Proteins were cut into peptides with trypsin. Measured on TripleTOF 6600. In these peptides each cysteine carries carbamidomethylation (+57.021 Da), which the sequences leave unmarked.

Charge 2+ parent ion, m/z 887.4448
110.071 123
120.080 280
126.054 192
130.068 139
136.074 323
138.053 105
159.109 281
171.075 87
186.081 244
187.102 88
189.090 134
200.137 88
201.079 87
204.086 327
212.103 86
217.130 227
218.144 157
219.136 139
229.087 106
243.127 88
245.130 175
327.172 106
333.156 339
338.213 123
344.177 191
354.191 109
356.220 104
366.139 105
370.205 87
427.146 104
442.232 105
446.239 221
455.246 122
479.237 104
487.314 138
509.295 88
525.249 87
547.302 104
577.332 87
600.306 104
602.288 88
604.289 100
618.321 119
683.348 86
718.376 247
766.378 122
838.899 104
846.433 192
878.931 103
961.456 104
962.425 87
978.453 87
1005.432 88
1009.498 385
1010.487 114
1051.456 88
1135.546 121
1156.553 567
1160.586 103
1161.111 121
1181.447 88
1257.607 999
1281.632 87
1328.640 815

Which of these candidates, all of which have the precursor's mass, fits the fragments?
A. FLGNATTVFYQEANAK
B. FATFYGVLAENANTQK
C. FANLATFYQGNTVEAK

C, sequence FANLATFYQGNTVEAK.

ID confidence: 99%
Fragment assignments: 547.302 -> y_5; 718.376 -> y_7; 846.433 -> y_8; 1009.498 -> y_9; 1156.553 -> y_10; 1257.607 -> y_11; 333.156 -> b_3; 446.239 -> b_4; 618.321 -> b_6; 1328.640 -> b_12; 600.306 -> b_6-H2O; 878.931 -> precursor-NH3++; 370.205 -> internal ANLA; 120.080 -> Imm-F; 136.074 -> Imm-Y